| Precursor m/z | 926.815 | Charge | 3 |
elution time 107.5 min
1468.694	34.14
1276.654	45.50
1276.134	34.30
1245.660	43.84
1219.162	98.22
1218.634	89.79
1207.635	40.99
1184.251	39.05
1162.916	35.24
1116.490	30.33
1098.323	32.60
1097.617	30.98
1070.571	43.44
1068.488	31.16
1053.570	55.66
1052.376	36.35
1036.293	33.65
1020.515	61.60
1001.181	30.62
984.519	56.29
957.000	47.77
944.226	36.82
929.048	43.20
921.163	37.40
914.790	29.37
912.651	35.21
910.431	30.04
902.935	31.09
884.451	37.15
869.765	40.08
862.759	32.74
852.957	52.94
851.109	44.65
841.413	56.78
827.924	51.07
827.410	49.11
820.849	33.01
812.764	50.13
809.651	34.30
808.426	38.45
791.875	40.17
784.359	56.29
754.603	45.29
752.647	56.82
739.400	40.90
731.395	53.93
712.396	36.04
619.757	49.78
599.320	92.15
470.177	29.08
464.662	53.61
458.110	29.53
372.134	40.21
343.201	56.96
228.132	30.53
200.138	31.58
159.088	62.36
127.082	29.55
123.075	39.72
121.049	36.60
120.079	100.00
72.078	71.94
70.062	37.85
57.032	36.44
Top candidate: AGVDPSLVQEVFFGNVLSANLGQAPAR and a sodium ion in place of a proton (+21.982 Da), position not fixed by the fragments [40%]
Precursor neutral mass: 2777.423 Da
Annotation:
m/z 70.062: immonium P
m/z 72.078: immonium V
m/z 120.079: immonium F
m/z 200.138: a3+
m/z 228.132: b3+
m/z 343.201: y3+
m/z 599.320: y6+
m/z 712.396: y7+
m/z 739.400: b8+
m/z 984.519: y10+
m/z 1020.515: y19++
m/z 1097.617: y11+
m/z 1218.634: y23++
m/z 1276.134: y24++
m/z 1468.694: b14+

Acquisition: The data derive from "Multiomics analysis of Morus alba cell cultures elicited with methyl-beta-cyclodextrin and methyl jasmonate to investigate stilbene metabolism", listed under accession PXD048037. The biological material was derived from Morus alba. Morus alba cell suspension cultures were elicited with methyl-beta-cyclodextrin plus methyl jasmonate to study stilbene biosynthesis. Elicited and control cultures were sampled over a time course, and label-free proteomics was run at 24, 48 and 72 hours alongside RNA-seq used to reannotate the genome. The sample: material: suspension culture cells; extract: total protein, phenol extraction, tryptic digest; time: 24 h. The peptides come from proteins digested with trypsin. Run on 6550 iFunnel Q-TOF LC/MS, fragmented with CID.